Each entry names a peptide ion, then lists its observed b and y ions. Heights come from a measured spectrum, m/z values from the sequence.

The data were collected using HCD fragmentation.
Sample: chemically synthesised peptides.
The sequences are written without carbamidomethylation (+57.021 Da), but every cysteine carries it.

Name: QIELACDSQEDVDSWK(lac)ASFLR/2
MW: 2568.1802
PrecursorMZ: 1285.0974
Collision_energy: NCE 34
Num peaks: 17
175.119 100 y1
242.150 36 b2
288.203 10 y2
371.193 49 b3
435.271 10 y3
484.277 8 b4
522.303 30 y4
593.341 42 y5
793.457 23 y6
979.536 14 y7
1066.568 55 y8
1181.595 33 y9
1280.663 25 y10
1395.690 18 y11
1524.733 11 y12
1739.823 11 y14
1854.850 5 y15

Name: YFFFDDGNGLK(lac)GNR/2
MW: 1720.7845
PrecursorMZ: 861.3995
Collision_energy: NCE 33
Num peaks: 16
175.119 36 y1
289.162 6 y2
311.139 98 b2
346.183 40 y3
458.207 16 b3
546.299 38 y4
659.383 9 y5
716.405 35 y6
830.448 13 y7
887.469 96 y8
1002.496 69 y9
1117.523 100 y10
1264.592 99 y11
1376.616 2 b11
1411.660 71 y12
1558.729 5 y13

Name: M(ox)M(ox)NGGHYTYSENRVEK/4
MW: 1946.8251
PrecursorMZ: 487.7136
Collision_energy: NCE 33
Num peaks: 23
147.113 86 y1
276.155 18 y2
295.078 18 b2
323.188 58 y5^2
375.224 8 y3
387.709 8 y6^2
431.225 62 y7^2
475.897 24 y11^3
494.904 18 y12^3
512.757 81 y8^2
513.911 87 y13^3
531.325 6 y4
563.280 96 y9^2
644.812 81 y10^2
645.368 40 y5
713.341 14 y11^2
741.852 9 y12^2
770.363 57 y13^2
774.410 26 y6
861.442 100 y7
1024.506 46 y8
1125.553 26 y9
1288.617 9 y10

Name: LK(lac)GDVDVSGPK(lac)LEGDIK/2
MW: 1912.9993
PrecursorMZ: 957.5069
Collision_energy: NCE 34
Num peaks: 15
147.113 61 y1
260.197 49 y2
314.207 100 b2
371.229 27 b3
375.224 17 y3
432.245 28 y4
472.240 23 b9^2
486.256 44 b4
561.288 49 y5
674.372 26 y6
971.541 27 y8
1028.562 60 y9
1115.594 81 y10
1329.690 23 y12
1600.807 24 y15

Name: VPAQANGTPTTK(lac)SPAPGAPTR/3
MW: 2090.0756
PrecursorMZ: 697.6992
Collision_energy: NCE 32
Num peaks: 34
175.119 8 y1
197.128 4 b2
268.166 1 b3
276.167 1 y2
299.669 22 y6^2
335.188 3 y7^2
373.219 12 y3
383.714 5 y8^2
396.224 2 b4
427.230 4 y9^2
444.257 2 y4
467.261 4 b5
501.278 6 y5
527.288 3 y10^2
577.812 3 y11^2
581.304 10 b6
598.331 62 y6
619.822 1 b12^2
638.326 2 b7
669.368 18 y7
739.373 23 b8
766.421 100 y8
836.426 1 b9
853.453 36 y9
912.466 2 y18^2
937.474 1 b10
996.511 2 y20^2
1038.521 20 b11
1053.569 9 y10
1154.616 2 y11
1238.638 1 b12
1325.670 1 b13
1352.717 1 y13
1493.759 1 b15

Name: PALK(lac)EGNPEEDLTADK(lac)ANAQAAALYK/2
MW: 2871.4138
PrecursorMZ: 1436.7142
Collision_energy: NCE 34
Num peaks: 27
147.113 32 y1
169.097 68 b2
282.181 56 b3
310.176 53 y2
423.260 43 y3
482.297 100 b4
494.297 59 y4
565.334 54 y5
611.340 79 b5
636.372 50 y6
668.361 43 b6
754.391 17 y14^2
764.430 16 y7
782.404 93 b7
835.467 31 y8
949.510 39 y9
1008.500 23 b9
1020.547 33 y10
1055.003 17 b19^2
1137.542 14 b10
1220.663 38 y11
1252.569 28 b11
1335.690 32 y12
1365.653 16 b12
1406.727 29 y13
1507.775 23 y14
1620.859 18 y15

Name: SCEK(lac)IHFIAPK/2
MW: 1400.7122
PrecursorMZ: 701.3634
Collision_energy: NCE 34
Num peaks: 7
147.113 64 y1
244.166 100 y2
315.203 31 y3
428.287 11 y4
575.355 17 y5
712.414 26 y6
825.498 9 y7

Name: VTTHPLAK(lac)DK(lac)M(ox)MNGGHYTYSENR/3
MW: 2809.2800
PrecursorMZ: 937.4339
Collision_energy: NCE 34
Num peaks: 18
175.119 84 y1
201.123 11 b2
289.162 47 y2
418.204 23 y3
439.230 62 b4
505.237 44 y4
535.239 16 y8^2
668.300 60 y5
720.404 13 b7
769.348 100 y6
932.411 96 y7
1035.547 24 b9
1069.470 28 y8
1126.491 21 y9
1183.513 42 y10
1186.536 21 y19^2
1235.663 14 b10
1297.556 46 y11

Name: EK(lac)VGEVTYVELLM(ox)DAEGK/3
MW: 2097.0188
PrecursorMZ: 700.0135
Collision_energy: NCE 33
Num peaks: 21
147.113 17 y1
204.134 50 y2
330.166 42 b2
333.177 19 y3
404.214 36 y4
429.234 25 b3
446.726 8 y8^2
486.256 27 b4
519.241 50 y5
539.277 19 b9^2
615.298 35 b5
666.276 100 y6
714.367 24 b6
779.360 80 y7
815.415 52 b7
892.444 61 y8
978.478 40 b8
1021.487 69 y9
1077.546 10 b9
1120.555 36 y10
1206.589 13 b10

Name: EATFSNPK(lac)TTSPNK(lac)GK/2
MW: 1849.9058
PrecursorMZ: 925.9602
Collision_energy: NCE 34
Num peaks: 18
147.113 4 y1
201.087 10 b2
204.134 10 y2
302.135 14 b3
404.250 13 y3
449.203 2 b4
518.293 5 y4
536.235 3 b5
601.325 28 y10^2
615.346 72 y5
650.278 4 b6
702.378 34 y6
803.426 28 y7
904.473 42 y8
1104.589 12 y9
1201.642 100 y10
1315.685 13 y11
1402.717 15 y12

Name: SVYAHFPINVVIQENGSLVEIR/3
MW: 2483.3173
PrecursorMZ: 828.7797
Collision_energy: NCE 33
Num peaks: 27
175.119 46 y1
187.108 16 b2
288.203 46 y2
350.171 5 b3
417.246 30 y3
421.208 5 b4
515.261 27 b9^2
516.314 22 y4
558.267 29 b5
564.795 29 b10^2
614.330 4 b11^2
629.398 17 y5
705.336 78 b6
716.430 21 y6
773.452 61 y7
856.444 5 b15^2
887.495 51 y8
890.502 3 y16^2
915.472 26 b8
1016.537 56 y9
1029.515 100 b9
1128.584 93 b10
1144.596 33 y10
1227.652 52 b11
1257.680 29 y11
1340.736 21 b12
1356.748 3 y12